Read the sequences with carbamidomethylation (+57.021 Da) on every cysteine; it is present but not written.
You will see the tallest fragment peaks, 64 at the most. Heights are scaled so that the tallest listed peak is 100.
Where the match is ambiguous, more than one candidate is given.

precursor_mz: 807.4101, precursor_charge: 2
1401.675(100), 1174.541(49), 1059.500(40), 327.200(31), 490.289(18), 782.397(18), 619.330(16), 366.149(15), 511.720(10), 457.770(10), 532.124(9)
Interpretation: LVNLDSW[Trp->Kynurenin]YELETK, 0.90
Mods: oxidation to kynurenine on W7; Chemical formula: C73H112N16O25; Share of listed intensity explained: 86%; Cleavages seen: 7 of 12; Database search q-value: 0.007; Residues the ladder does not order: L1-V2, S6-W7, L10-K13
Explained peaks: b_3 (327.200), y_4 (490.289), y_5 (619.330), y_6 (782.397), y_8 (1059.500), y_9 (1174.541), y_11 (1401.675)

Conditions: Sample origin: Arabidopsis thaliana. Experimental condition: strain: Col-0; time: 2.5 weeks growth; medium: soil, 16 hour photoperiod. The proteins were cleaved with trypsin. Spectra from Q Exactive.